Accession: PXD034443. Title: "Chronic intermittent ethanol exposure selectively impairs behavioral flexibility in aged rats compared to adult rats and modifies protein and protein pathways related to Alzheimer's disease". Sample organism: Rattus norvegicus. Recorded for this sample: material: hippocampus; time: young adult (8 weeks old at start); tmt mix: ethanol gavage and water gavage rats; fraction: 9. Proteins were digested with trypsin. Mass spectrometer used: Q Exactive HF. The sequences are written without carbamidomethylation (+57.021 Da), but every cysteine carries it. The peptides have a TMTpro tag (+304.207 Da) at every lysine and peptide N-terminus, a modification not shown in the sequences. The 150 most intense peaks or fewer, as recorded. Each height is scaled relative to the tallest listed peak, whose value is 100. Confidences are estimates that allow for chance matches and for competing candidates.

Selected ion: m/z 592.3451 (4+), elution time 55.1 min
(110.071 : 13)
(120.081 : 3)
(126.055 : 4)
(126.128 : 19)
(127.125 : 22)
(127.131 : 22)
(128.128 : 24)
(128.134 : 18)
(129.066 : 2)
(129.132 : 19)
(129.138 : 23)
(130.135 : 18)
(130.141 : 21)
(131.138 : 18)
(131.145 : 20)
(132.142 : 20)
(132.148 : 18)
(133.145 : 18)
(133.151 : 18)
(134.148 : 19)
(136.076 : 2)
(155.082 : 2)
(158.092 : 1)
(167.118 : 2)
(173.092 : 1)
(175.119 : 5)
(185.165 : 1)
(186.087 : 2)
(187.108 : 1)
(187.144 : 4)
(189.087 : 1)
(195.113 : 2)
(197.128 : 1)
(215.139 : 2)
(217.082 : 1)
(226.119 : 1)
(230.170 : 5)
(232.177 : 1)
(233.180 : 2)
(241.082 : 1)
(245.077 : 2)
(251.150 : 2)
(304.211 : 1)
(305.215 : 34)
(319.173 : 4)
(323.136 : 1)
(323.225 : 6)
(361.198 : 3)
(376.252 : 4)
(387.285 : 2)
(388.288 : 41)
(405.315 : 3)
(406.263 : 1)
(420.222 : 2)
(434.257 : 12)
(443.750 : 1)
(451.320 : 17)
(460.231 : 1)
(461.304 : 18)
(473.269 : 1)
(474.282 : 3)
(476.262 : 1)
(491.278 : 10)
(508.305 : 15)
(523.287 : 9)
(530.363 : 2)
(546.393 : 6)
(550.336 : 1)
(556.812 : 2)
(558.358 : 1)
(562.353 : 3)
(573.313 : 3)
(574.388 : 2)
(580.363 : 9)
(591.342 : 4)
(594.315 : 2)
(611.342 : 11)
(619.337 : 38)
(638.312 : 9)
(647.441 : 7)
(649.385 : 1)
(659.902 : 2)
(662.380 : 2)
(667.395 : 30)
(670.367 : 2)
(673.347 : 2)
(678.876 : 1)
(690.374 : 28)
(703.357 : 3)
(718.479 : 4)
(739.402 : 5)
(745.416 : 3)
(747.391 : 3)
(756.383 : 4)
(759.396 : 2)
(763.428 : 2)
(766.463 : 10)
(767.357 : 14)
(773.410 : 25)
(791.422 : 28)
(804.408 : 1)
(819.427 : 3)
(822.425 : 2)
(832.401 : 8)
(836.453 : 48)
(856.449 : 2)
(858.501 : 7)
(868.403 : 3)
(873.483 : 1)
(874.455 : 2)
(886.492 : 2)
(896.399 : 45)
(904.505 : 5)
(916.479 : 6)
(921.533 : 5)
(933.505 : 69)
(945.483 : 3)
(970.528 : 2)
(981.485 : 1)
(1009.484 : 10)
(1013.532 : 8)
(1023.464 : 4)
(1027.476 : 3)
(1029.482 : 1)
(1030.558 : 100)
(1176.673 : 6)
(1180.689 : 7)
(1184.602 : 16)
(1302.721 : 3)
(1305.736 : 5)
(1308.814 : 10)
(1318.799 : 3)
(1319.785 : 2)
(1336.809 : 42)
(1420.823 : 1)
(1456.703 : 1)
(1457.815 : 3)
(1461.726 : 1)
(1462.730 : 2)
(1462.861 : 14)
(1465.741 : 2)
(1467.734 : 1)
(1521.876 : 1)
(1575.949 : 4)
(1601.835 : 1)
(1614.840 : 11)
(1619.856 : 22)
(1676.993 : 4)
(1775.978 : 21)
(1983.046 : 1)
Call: EGQATLKPPPQHLWR
Match probability: 0.99
Other contenders: n/a
Formula: C96[13C]14H174N26[15N]4O27 | Calculated monoisotopic mass: 2365.3516 Da | Error: -0.1 ppm | Share of listed intensity explained: 67% | Bonds covered: 14 of 14 | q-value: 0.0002 | Source protein: 3',5'-cyclic-AMP phosphodiesterase 4A (Pde4a, P54748) | Position in protein: 21-35 | Protein's organism: Rattus norvegicus | Measured neutral mass: 2365.351 Da
Marked peaks: imm(H) (110.071) | reporter ion (126.128) | reporter ion (127.125) | reporter ion (127.131) | reporter ion (128.128) | reporter ion (128.134) | reporter ion (129.132) | reporter ion (129.138) | reporter ion (130.135) | reporter ion (130.141) | reporter ion (131.138) | reporter ion (131.145) | reporter ion (132.142) | reporter ion (132.148) | reporter ion (133.145) | reporter ion (133.151) | reporter ion (134.148) | int. AT-H2O (155.082) | y1-NH3 (158.092) | int. PP-CO (167.118) | int. AT (173.092) | y1 (175.119) | int. GQ (186.087) | int. TL-CO (187.144) | int. PP (195.113) | int. TL-H2O (197.128) | int. TL (215.139) | int. PQ (226.119) | int. HL (251.150) | cleaved tag (305.215) | y2 (361.198) | a1 (406.263) | int. PPPQ (420.222) | b1 (434.257) | int. PPQH (460.231) | b2-H2O (473.269) | y3 (474.282) | int. PQHL (476.262) | b2 (491.278) | int. KP (530.363) | int. LK (546.393) | int. PPQHL (573.313) | y4-NH3 (594.315) | y4 (611.342) | b3 (619.337) | int. TLK (647.441) | b7-H2O++ (659.902) | a4 (662.380) | int. PPPQHL (670.367) | b4-NH3 (673.347) | b4 (690.374) | int. ATLK (718.479) | y5 (739.402) | int. PPQHLW (759.396) | a5 (763.428) | b5-H2O (773.410) | b5 (791.422) | y6-NH3 (819.427) | y6 (836.453) | b6-H2O (886.492) | b6 (904.505) | y7-NH3 (916.479) | y7 (933.505) | y8-NH3 (1013.532) | y8 (1030.558) | a7 (1308.814) | b7-H2O (1318.799) | b7-NH3 (1319.785) | b7 (1336.809) | y9 (1462.861) | y10 (1575.949) | y11 (1676.993)